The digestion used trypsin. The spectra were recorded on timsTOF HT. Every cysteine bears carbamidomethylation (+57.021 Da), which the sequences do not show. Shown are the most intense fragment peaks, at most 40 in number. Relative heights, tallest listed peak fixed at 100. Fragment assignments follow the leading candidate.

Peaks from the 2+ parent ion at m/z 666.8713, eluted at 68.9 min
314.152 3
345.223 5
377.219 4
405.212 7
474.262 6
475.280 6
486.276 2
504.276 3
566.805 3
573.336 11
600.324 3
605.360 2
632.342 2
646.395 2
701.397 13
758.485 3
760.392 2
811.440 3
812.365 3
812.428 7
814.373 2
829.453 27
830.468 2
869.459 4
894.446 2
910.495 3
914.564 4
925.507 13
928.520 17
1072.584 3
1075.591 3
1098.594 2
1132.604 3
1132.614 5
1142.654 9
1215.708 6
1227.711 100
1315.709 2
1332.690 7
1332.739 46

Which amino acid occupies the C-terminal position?
That is arginine (R).

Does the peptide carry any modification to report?
No modifications to list.

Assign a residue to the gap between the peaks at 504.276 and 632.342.
For a gap of 128.066, the match is glutamine (Q), with residue mass 128.059.

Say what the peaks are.
345.223 is y3; 377.219 is a4; 405.212 is b4; 474.262 is y4; 486.276 is b5-H2O; 504.276 is b5; 566.805 is y10^2; 573.336 is y5; 632.342 is b6; 701.397 is y6; 760.392 is b7; 811.440 is y7-H2O; 812.428 is y7-NH3; 829.453 is y7; 910.495 is y8-H2O; 928.520 is y8; 1075.591 is y9; 1132.614 is y10

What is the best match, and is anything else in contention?
* SLGFVQQVELGR [99%]

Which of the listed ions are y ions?
y3, y4, y5, y6, y7, y8, y9 and y10.

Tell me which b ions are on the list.
b4, b5, b6 and b7.